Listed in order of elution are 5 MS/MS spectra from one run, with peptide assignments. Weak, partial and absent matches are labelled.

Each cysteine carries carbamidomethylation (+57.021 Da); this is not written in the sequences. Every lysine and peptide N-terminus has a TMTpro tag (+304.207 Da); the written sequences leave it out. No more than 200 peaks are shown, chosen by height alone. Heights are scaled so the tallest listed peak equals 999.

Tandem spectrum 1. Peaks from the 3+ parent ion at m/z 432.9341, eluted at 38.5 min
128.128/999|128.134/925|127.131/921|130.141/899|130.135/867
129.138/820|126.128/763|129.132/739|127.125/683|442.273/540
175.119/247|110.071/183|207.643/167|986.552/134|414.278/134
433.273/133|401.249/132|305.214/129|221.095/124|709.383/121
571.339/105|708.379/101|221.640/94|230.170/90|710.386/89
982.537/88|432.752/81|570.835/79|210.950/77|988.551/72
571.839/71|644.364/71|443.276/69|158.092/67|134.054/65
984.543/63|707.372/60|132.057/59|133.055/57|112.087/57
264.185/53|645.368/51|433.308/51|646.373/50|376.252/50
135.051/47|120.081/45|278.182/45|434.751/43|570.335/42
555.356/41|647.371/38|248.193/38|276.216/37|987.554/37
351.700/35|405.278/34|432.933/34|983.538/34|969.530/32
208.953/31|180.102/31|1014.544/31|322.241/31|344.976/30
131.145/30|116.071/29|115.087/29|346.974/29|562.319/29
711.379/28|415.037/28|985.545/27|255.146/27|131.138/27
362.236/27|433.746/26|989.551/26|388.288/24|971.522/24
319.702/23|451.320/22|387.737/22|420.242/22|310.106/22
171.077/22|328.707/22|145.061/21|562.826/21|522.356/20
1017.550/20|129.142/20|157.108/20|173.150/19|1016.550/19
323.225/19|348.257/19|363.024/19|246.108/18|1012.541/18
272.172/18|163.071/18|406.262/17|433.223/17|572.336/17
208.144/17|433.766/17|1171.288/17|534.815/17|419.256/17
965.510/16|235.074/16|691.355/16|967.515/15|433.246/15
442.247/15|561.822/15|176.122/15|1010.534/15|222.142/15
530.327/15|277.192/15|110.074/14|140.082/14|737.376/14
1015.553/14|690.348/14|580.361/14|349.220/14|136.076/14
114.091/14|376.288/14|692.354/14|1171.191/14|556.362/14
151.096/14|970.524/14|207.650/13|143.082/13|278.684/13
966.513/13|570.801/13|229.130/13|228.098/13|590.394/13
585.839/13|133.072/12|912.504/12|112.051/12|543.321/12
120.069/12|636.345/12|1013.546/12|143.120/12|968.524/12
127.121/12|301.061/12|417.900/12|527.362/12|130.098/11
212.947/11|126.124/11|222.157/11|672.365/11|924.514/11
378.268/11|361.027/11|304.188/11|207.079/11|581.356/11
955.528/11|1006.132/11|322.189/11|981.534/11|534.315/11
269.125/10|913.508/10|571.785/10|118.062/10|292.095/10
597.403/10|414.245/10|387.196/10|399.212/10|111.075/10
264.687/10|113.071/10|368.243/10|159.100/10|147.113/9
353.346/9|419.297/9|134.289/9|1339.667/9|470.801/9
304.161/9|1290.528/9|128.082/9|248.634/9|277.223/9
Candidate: HLVAHLFR
Assignment confidence: about even, 50%
Annotated peaks: y(1) (175.119); y(2) (322.189); b(1) (442.273); b(1)^2 (221.640); b(2) (555.356); b(2)^2 (278.182); y(1)-H2O (157.108); y(1)-NH3 (158.092); a(1) (414.278); a(2) (527.362); prec^3 (432.933); Imm-H (110.071); Imm-R-NH3 (112.087); Imm-F (120.081); whole tag (305.214); reporter (126.124); reporter (126.128); reporter (127.121); reporter (127.125); reporter (127.131); reporter (128.128); reporter (128.134); reporter (129.132); reporter (129.138); reporter (129.142); reporter (130.135); reporter (130.141); reporter (131.138); reporter (131.145); Imm-H 13C (111.075); y(1) 13C (176.122); b(1)^2 13C (222.142); b(2)^2 13C (278.684); b(1) 13C (443.276); b(2) 13C (556.362)

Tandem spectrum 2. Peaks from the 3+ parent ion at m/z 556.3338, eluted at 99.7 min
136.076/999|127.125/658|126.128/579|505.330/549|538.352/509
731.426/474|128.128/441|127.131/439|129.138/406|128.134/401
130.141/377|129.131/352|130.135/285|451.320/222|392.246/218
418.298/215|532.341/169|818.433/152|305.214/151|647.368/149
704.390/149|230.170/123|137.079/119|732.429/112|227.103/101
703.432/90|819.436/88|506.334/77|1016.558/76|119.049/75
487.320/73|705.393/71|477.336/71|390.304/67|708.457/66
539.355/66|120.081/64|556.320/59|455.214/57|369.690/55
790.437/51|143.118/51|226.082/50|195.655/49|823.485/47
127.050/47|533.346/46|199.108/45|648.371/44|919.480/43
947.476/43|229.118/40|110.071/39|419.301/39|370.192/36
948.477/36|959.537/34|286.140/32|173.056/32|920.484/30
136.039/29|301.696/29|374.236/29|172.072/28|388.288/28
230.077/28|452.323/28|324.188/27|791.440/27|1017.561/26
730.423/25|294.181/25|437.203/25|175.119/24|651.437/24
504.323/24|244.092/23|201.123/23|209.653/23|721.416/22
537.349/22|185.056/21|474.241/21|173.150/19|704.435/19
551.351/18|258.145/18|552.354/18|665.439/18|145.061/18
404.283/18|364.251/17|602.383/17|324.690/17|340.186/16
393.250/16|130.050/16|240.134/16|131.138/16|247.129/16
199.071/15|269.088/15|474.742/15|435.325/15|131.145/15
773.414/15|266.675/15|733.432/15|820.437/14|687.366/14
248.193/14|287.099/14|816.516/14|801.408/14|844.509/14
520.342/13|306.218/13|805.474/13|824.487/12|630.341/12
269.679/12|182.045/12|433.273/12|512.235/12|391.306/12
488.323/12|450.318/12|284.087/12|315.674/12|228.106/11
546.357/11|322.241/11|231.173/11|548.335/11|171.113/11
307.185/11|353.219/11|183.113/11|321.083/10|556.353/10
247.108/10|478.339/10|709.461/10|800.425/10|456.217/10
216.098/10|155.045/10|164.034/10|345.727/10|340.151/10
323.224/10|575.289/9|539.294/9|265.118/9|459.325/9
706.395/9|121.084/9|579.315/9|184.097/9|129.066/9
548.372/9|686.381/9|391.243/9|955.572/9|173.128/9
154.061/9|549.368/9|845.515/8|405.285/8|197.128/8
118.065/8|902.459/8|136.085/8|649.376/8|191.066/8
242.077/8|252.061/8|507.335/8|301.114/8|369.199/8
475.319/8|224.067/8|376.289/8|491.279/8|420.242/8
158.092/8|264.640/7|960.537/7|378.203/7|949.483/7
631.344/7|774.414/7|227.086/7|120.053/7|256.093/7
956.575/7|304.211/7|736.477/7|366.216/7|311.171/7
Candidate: SLPEIDGLSK
Assignment confidence: almost certain, 99%
Annotated peaks: y(1) (451.320); y(2) (538.352); y(2)^2 (269.679); y(3) (651.437); y(4) (708.457); y(5) (823.485); b(1) (392.246); b(2) (505.330); b(3) (602.383); b(4) (731.426); b(5) (844.509); b(6) (959.537); b(7) (1016.558); y(2)-H2O (520.342); y(4)-H2O^2 (345.727); y(5)-H2O (805.474); b(2)-H2O (487.320); a(1) (364.251); a(2) (477.336); a(4) (703.432); a(5) (816.516); GLS-H2O internal (240.134); GLS internal (258.145); IDG internal (286.140); LPE internal (340.186); PEID internal (455.214); PEIDG internal (512.235); whole tag (305.214); reporter (126.128); reporter (127.125); reporter (127.131); reporter (128.128); reporter (128.134); reporter (129.131); reporter (129.138); reporter (130.135); reporter (130.141); reporter (131.138); reporter (131.145); whole tag 13C (306.218); b(1) 13C (393.250); y(1) 13C (452.323); PEID internal 13C (456.217); a(2) 13C (478.339); b(2)-H2O 13C (488.323); b(2) 13C (506.334); b(2) 13C2 (507.335); y(2) 13C (539.355); a(4) 13C (704.435); y(4) 13C (709.461); b(4) 13C (732.429); b(4) 13C2 (733.432); y(5) 13C (824.487); b(5) 13C (845.515); b(6) 13C (960.537); b(7) 13C (1017.561)

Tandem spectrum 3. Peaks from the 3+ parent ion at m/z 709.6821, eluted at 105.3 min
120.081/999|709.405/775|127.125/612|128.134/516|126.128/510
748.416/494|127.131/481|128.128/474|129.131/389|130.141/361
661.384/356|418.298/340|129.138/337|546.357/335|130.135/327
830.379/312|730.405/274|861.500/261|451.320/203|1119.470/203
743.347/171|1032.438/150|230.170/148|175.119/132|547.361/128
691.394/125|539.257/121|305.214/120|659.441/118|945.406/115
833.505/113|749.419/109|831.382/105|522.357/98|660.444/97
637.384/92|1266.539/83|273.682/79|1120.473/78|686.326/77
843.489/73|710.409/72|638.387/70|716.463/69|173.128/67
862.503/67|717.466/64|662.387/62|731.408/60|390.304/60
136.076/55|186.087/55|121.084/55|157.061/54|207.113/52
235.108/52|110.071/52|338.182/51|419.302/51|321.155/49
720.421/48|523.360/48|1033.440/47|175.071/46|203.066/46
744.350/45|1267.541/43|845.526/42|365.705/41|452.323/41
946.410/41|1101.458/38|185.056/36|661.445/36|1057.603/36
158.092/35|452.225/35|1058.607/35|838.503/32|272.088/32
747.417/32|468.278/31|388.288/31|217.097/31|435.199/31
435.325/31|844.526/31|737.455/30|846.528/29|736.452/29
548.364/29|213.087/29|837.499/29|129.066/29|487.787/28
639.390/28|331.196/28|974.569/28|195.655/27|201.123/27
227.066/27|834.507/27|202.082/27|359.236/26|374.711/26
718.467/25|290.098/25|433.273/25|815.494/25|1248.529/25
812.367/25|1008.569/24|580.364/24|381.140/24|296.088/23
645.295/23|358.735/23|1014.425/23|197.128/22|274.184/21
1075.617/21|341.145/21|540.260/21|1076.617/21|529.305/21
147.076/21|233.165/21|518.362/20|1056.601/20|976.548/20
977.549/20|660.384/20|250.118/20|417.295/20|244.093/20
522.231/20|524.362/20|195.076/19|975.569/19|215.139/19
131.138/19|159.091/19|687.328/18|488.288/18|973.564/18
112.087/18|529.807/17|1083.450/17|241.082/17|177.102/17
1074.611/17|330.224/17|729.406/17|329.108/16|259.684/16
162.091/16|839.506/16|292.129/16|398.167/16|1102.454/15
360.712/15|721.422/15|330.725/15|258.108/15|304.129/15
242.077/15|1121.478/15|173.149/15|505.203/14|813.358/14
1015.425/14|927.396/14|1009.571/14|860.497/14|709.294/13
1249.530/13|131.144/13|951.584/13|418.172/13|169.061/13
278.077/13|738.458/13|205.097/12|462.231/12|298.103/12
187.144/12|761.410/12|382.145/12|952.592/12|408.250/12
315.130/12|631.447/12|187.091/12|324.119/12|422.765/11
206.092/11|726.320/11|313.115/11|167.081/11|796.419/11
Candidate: LQDSLFSSDSGFSNYR
Assignment confidence: almost certain, 99%
Annotated peaks: y(1) (175.119); y(2) (338.182); y(3) (452.225); y(4) (539.257); y(5) (686.326); y(6) (743.347); y(7) (830.379); y(8) (945.406); y(9) (1032.438); y(10) (1119.470); y(11) (1266.539); b(1) (418.298); b(2) (546.357); b(3) (661.384); b(4) (748.416); b(5) (861.500); b(6) (1008.569); y(1)-NH3 (158.092); y(2)-NH3 (321.155); y(3)-NH3 (435.199); y(4)-NH3 (522.231); y(6)-NH3 (726.320); y(7)-H2O (812.367); y(7)-NH3 (813.358); y(8)-H2O (927.396); y(9)-H2O (1014.425); y(10)-H2O (1101.458); y(11)-H2O (1248.529); b(4)-H2O (730.405); b(5)-H2O (843.489); a(1) (390.304); a(2) (518.362); a(4) (720.421); a(5) (833.505); SS-CO internal (147.076); SS-H2O internal (157.061); SL-CO internal (173.128); SS internal (175.071); GF-CO internal (177.102); DS-H2O internal (185.056); SL internal (201.123); SN internal (202.082); DS internal (203.066); GF internal (205.097); FS-CO internal (207.113); FS-H2O internal (217.097); FS internal (235.108); QD internal (244.093); SSD-H2O internal (272.088); SSD internal (290.098); SGF internal (292.129); Imm-R-NH3 (112.087); Imm-F (120.081); Imm-Y (136.076); whole tag (305.214); reporter (126.128); reporter (127.125); reporter (127.131); reporter (128.128); reporter (128.134); reporter (129.131); reporter (129.138); reporter (130.135); reporter (130.141); reporter (131.138); reporter (131.144); Imm-F 13C (121.084); b(1) 13C (419.302); y(4) 13C (540.260); b(2) 13C (547.361); b(2) 13C2 (548.364); b(3) 13C (662.387); y(5) 13C (687.328); a(4) 13C (721.422); b(4)-H2O 13C (731.408); y(6) 13C (744.350); b(4) 13C (749.419); y(7) 13C (831.382); a(5) 13C (834.507); b(5) 13C (862.503); y(8) 13C (946.410); b(6) 13C (1009.571); y(9)-H2O 13C (1015.425); y(9) 13C (1033.440); y(10)-H2O 13C (1102.454); y(10) 13C (1120.473); y(10) 13C2 (1121.478); y(11)-H2O 13C (1249.530); y(11) 13C (1267.541)
Apparently also in the isolation window: IQIGQETVITVDAK [z=3] - y(1) (451.320); y(2) (522.357); y(3) (637.384); b(3) (659.441); b(4) (716.463); y(4) (736.452); y(5) (837.499); b(5) (844.526); b(6) (973.564); b(7) (1074.611)

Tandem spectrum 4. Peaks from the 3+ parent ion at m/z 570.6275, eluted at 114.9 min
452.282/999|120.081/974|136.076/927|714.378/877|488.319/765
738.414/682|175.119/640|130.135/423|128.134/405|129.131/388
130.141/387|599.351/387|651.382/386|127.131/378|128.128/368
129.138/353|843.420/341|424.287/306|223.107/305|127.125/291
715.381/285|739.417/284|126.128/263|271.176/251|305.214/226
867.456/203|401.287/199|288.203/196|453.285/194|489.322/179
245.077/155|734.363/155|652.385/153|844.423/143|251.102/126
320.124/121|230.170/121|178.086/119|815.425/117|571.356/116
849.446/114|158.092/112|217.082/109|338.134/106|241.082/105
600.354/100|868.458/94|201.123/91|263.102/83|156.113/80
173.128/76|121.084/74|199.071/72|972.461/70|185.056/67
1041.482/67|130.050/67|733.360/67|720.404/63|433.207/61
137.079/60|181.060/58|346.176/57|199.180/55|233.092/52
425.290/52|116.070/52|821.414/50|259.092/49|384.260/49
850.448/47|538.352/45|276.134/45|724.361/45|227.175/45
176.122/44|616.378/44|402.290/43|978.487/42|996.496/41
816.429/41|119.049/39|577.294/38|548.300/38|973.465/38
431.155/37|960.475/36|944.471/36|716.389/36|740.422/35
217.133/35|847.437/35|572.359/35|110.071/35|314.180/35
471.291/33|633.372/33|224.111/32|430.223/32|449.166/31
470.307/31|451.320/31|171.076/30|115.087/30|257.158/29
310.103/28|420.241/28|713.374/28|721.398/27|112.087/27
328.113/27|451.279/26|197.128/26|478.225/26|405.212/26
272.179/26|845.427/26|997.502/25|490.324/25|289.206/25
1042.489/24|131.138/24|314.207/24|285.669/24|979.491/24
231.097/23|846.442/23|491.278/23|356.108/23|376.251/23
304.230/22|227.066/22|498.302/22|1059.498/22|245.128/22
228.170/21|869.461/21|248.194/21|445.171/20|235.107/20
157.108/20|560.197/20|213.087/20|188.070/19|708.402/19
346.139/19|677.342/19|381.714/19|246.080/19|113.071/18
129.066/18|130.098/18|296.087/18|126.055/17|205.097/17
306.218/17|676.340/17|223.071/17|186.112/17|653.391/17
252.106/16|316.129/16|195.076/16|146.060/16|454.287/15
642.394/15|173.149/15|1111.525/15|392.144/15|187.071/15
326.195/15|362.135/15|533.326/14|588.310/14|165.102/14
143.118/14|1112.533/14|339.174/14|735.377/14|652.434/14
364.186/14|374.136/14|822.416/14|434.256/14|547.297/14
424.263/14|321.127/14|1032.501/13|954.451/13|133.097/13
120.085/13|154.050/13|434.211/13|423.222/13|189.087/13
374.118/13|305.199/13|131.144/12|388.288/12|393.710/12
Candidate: FFDEESYSLLR
Assignment confidence: almost certain, 99%
Annotated peaks: y(1) (175.119); y(2) (288.203); y(3) (401.287); y(4) (488.319); y(5) (651.382); y(5)^2 (326.195); y(6) (738.414); y(7) (867.456); y(8) (996.496); y(9) (1111.525); b(1) (452.282); b(2) (599.351); b(3) (714.378); b(4) (843.420); b(5) (972.461); b(6) (1059.498); y(1)-H2O (157.108); y(1)-NH3 (158.092); y(2)-NH3 (271.176); y(3)-NH3 (384.260); y(4)-H2O (470.307); y(4)-NH3 (471.291); y(5)-H2O (633.372); y(6)-H2O (720.404); y(7)-H2O (849.446); y(8)-H2O (978.487); b(5)-H2O (954.451); b(6)-H2O (1041.482); a(1) (424.287); a(4) (815.425); a(5) (944.471); SL-CO internal (173.128); ES-CO internal (189.087); ES-H2O internal (199.071); LL-CO internal (199.180); SL internal (201.123); ES internal (217.082); SY-CO internal (223.107); DE-H2O internal (227.066); LL internal (227.175); EE-CO internal (231.097); SY-H2O internal (233.092); FD-CO internal (235.107); EE-H2O internal (241.082); DE internal (245.077); SY internal (251.102); EE internal (259.092); FD internal (263.102); SLL internal (314.207); SYS-H2O internal (320.124); SYS internal (338.134); YSL-H2O internal (346.176); DEE-H2O internal (356.108); YSL internal (364.186); DEE internal (374.118); FDE-H2O internal (374.136); FDE internal (392.144); Imm-R-NH3 (112.087); Imm-F (120.081); Imm-Y (136.076); whole tag (305.214); reporter (126.128); reporter (127.125); reporter (127.131); reporter (128.128); reporter (128.134); reporter (129.131); reporter (129.138); reporter (130.135); reporter (130.141); reporter (131.138); reporter (131.144); Imm-F 13C (121.084); Imm-Y 13C (137.079); y(1) 13C (176.122); SY-CO internal 13C (224.111); DE internal 13C (246.080); SY internal 13C (252.106); y(2)-NH3 13C (272.179); y(2) 13C (289.206); whole tag 13C (306.218); SYS-H2O internal 13C (321.127); y(3) 13C (402.290); a(1) 13C (425.290); b(1) 13C (453.285); b(1) 13C2 (454.287); y(4) 13C (489.322); y(4) 13C2 (490.324); b(2) 13C (600.354); y(5) 13C (652.385); y(5) 13C2 (653.391); b(3) 13C (715.381); b(3) 13C2 (716.389); y(6) 13C (739.417); y(6) 13C2 (740.422); a(4) 13C (816.429); b(4) 13C (844.423); b(4) 13C2 (845.427); y(7)-H2O 13C (850.448); y(7) 13C (868.458); y(7) 13C2 (869.461); b(5) 13C (973.465); y(8)-H2O 13C (979.491); y(8) 13C (997.502); b(6)-H2O 13C (1042.489); y(9) 13C (1112.533)

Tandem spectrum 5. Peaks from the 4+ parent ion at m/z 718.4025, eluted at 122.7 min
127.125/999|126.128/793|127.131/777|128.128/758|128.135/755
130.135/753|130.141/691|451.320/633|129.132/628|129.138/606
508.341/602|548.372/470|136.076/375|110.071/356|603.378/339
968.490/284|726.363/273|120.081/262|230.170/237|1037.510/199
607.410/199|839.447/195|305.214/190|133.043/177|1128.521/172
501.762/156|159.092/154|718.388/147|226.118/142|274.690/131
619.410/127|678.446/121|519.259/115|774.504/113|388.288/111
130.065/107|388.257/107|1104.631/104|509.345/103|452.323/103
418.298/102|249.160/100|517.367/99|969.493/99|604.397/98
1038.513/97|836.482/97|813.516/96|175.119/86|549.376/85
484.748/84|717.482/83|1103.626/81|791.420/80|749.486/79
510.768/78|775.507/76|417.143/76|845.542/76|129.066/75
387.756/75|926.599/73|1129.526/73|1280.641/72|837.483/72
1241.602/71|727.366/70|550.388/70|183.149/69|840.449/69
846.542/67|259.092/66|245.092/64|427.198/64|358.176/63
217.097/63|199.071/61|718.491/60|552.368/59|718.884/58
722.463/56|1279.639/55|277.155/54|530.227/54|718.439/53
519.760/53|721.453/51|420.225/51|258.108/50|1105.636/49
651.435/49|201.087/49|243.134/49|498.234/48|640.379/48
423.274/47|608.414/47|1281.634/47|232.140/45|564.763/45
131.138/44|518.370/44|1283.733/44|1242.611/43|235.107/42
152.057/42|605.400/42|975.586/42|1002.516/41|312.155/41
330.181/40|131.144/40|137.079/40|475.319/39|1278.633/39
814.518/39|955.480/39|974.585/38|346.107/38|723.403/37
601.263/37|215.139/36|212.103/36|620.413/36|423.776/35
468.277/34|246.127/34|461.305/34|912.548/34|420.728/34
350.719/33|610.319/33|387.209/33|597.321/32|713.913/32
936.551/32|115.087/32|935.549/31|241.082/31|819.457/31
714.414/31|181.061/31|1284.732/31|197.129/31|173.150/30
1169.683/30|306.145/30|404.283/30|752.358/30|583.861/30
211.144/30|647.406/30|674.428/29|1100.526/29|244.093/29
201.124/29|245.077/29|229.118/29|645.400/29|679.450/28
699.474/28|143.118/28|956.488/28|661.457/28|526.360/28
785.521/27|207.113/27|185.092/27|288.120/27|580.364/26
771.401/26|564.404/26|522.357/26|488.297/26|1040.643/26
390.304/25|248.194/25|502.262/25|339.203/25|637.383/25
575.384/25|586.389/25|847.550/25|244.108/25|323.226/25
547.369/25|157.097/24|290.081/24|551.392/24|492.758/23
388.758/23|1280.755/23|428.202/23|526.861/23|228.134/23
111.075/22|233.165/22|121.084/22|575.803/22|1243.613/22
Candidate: LGQPLLNENPQLSEGWEIPK
Assignment confidence: highly likely, 90%
Annotated peaks: y(1) (451.320); y(2) (548.372); y(2)^2 (274.690); y(3) (661.457); b(1) (418.298); b(2) (475.319); b(3) (603.378); b(5) (813.516); b(6) (926.599); b(7) (1040.643); b(8) (1169.683); b(9) (1283.733); a(1) (390.304); a(3) (575.384); a(5) (785.521); QPL internal (339.203); Imm-W (159.092); whole tag (305.214); reporter (126.128); reporter (127.125); reporter (127.131); reporter (128.128); reporter (128.135); reporter (129.132); reporter (129.138); reporter (130.135); reporter (130.141); reporter (131.138); reporter (131.144); y(1) 13C (452.323); y(2) 13C (549.376); b(5) 13C (814.518); b(9) 13C (1284.732)
Apparently also in the isolation window: YEELECLYAAVGK [z=3] - y(2) (508.341); b(2) (597.321); y(3) (607.410); y(4) (678.446); b(3) (726.363); y(5) (749.486); b(4) (839.447); y(6) (912.548); b(5) (968.490); b(6) (1128.521); b(7) (1241.602)

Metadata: The sample material stems from Homo sapiens. The peptides result from digestion with trypsin. Tandem mass spectra were obtained on Orbitrap Exploris 480 by means of HCD fragmentation.